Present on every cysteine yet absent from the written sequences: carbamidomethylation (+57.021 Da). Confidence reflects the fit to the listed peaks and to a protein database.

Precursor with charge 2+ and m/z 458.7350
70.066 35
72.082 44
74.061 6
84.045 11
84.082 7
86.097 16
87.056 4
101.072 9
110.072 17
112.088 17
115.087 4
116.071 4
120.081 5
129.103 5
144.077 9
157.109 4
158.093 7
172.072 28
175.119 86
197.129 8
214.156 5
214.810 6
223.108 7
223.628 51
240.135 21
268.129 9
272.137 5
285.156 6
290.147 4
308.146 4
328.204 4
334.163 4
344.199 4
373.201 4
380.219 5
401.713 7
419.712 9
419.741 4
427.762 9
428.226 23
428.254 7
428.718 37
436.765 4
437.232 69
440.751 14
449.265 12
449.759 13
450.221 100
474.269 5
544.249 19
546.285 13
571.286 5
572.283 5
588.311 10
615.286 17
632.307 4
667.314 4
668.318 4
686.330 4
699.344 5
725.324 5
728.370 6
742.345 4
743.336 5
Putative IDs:
* [Carbamyl]-QLADRDR [probable, 90%]
Mods: carbamylation on the N-terminus
Intensity explained: 42%
Bonds covered: 4 of 6
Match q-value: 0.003
Source protein: Putative Outer membrane protein, OmpA/MotB family (NITINOP_3176, A0A0S4L0I5)
Residues the ladder does not order: A3-R5
Ions assigned:
70.066 35 none
72.082 44 none
74.061 6 none
84.045 11 immonium Q-NH3
84.082 7 none
86.097 16 immonium L/I
87.056 4 none
101.072 9 immonium Q
110.072 17 none
112.088 17 immonium R-NH3
115.087 4 none
116.071 4 none
120.081 5 none
129.103 5 none
144.077 9 a1+
157.109 4 y1-H2O+
158.093 7 y1-NH3+
172.072 28 b1+
175.119 86 y1+
197.129 8 none
214.156 5 none
214.810 6 none
223.108 7 none
223.628 51 none
240.135 21 none
268.129 9 b2-NH3+
272.137 5 y2-H2O+
285.156 6 b2+
290.147 4 y2+
308.146 4 y5-NH3++
328.204 4 none
334.163 4 none
344.199 4 none
373.201 4 y6++
380.219 5 none
401.713 7 none
419.712 9 none
419.741 4 none
427.762 9 none
428.226 23 none
428.254 7 none
428.718 37 none
436.765 4 none
437.232 69 none
440.751 14 none
449.265 12 none
449.759 13 none
450.221 100 parent-NH3++
474.269 5 none
544.249 19 y4-NH3+
546.285 13 none
571.286 5 none
572.283 5 none
588.311 10 none
615.286 17 y5-NH3+
632.307 4 y5+
667.314 4 none
668.318 4 none
686.330 4 none
699.344 5 none
725.324 5 b6-NH3+
728.370 6 y6-NH3+
742.345 4 b6+
743.336 5 none

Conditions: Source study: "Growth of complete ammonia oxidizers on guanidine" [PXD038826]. The analysed material came from Candidatus Nitrospira inopinata. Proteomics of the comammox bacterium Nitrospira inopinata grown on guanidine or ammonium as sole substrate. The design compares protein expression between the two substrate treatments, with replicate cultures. Cells lysed in urea/thiourea, reduced with DTT, alkylated with iodoacetamide, trypsin digested, desalted on C18 ZipTips; nanoLC-MS on Q Exactive HF, Orbitrap MS 350-1550 m/z at 120,000 resolution. For digestion, trypsin was used. MS instrument: Q Exactive HF | fragmentation: HCD.